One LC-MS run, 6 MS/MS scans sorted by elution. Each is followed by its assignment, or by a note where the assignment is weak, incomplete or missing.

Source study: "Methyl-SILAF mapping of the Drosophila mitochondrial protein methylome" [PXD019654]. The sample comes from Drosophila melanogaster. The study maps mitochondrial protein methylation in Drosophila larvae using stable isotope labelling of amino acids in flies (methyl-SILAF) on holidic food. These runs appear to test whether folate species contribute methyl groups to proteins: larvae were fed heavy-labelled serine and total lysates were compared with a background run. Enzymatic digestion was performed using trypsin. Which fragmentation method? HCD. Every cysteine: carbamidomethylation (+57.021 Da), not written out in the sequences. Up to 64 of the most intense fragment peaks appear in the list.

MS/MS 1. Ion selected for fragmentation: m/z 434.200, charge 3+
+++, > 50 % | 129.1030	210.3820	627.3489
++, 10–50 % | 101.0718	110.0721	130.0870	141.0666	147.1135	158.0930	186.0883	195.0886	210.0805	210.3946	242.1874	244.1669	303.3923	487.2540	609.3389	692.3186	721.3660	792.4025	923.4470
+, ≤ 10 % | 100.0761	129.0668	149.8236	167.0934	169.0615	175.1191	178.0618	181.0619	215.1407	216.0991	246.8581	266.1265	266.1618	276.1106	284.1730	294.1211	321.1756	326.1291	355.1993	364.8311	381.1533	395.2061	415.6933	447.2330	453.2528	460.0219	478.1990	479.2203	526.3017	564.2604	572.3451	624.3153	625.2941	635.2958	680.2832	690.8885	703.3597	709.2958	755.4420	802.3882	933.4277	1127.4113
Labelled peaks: 175.1191: y1 +R | 447.2330: y4 +GNT | 635.2958: y6 +GM | 692.3186: y7 +G | 479.2203: y10^2+ +AGH | 129.0668: b2 +GA | 216.0991: b3 +S | 158.0930: y1-NH3 | 101.0718: a2 | 110.0721: imm. H
Candidate peptides:
1. GASQAGHGGMGNTR (confidence 90%)
Molecular formula: C49H81N21O19S | Source protein: GH21596p (Dmel\CG5023, Q9I7J0) | Precursor neutral mass: 1299.578 Da

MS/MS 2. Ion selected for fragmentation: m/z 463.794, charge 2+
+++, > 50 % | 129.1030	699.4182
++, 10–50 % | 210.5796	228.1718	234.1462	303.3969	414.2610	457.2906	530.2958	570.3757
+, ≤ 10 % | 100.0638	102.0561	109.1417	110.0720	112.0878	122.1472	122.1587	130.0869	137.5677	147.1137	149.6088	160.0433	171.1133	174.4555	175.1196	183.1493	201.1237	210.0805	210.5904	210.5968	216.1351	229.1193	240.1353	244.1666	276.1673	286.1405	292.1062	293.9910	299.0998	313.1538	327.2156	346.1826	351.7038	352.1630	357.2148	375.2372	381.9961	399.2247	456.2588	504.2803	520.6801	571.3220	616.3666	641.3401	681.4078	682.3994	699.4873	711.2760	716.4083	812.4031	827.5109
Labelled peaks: 147.1137: y1 +K | 244.1666: y2 +P | 457.2906: y4 +GR | 570.3757: y5 +L | 699.4182: y6 +E | 827.5109: y7 +K | 414.2610: y7^2+ | 228.1718: b2 +VK | 357.2148: b3 +E | 129.1030: y1-H2O | 130.0869: y1-NH3 | 681.4078: y6-H2O | 327.2156: int LGR | 456.2588: int ELGR | 102.0561: imm. E | 112.0878: imm. R-NH3
Candidate peptides:
1. VKELGRPK (confidence 95%)
Molecular formula: C41H75N13O11 | Source protein: Mitochondrial transcription factor A, isoform B (TFAM, Q86BR8) | Precursor neutral mass: 925.573 Da

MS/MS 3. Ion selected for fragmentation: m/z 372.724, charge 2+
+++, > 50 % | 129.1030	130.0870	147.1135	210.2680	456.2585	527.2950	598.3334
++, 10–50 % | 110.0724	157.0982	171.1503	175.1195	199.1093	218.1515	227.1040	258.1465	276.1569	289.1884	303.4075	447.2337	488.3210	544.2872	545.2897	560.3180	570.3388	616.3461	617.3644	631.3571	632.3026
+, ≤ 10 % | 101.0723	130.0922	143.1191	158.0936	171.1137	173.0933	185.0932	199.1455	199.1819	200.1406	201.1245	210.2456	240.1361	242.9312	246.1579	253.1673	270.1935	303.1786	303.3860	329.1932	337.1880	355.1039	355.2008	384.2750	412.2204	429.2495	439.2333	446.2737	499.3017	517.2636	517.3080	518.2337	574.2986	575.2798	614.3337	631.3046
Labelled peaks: -
Candidate peptides: none found
Precursor neutral mass: 743.433 Da

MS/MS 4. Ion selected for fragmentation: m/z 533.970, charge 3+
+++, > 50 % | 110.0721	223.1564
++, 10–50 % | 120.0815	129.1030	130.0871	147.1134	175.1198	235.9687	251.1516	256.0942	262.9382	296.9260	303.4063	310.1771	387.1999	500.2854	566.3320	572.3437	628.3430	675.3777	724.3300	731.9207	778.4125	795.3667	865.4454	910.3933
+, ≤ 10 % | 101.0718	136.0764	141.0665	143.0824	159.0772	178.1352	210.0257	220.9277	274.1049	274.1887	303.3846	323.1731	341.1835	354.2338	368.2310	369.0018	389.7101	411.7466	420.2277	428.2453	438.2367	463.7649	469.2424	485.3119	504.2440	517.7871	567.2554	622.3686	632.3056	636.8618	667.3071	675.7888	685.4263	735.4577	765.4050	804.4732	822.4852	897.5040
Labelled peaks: -
Candidate peptides: no peptide assigned
Precursor neutral mass: 1598.888 Da
Several fragments fit a peptide of similar m/z: GTDAGYEAER, 2+, precursor 534.74. Ions: 159.0772: b2 | 175.1198: y1 | 274.1049: b3 | 504.2440: y4 | 667.3071: y5 | 724.3300: y6 | 795.3667: y7 | 910.3933: y8

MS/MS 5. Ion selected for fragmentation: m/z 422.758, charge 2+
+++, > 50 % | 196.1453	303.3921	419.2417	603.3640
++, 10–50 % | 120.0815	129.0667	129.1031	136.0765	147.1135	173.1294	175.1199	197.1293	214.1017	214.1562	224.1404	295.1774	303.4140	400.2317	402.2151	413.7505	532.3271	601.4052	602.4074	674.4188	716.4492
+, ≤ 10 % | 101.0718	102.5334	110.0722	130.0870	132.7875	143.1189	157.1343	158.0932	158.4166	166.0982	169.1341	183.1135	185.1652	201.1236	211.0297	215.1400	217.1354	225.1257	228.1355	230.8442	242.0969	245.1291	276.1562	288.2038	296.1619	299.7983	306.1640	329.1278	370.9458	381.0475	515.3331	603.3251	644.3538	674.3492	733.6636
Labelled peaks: -
Candidate peptides: none found
Precursor neutral mass: 843.501 Da

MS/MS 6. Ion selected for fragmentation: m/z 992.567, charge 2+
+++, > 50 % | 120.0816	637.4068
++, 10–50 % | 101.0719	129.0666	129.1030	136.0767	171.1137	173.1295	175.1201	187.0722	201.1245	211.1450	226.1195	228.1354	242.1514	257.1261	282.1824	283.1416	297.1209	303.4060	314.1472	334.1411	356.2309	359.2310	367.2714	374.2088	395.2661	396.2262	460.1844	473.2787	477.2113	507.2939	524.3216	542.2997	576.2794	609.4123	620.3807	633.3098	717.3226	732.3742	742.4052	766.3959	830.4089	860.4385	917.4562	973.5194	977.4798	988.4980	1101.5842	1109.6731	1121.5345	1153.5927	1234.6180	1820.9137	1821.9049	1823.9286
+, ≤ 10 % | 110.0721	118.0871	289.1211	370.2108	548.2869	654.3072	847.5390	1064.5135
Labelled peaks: -
Candidate peptides: no confident match
Precursor neutral mass: 1983.119 Da